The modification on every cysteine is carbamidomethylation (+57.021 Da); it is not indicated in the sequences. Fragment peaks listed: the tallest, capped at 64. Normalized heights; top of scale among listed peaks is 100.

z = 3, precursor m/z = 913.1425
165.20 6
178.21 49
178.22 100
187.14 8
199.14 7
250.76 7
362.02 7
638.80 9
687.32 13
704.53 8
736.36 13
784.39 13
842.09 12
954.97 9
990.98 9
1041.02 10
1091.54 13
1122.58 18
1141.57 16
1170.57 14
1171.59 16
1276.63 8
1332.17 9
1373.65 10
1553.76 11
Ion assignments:
  187.14 a2
  954.97 y18++
  1041.02 y20++
  1091.54 y21++
  1122.58 y9
  1553.76 y13
Hits:
1. TIK(+114.04)VTTAAAAAATSQDPEQHLTELR, probability 0.60

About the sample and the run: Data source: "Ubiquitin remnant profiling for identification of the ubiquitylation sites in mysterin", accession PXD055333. Sample origin: Homo sapiens. Protease used: trypsin. Fragmentation: HCD; instrument: Orbitrap Fusion Lumos.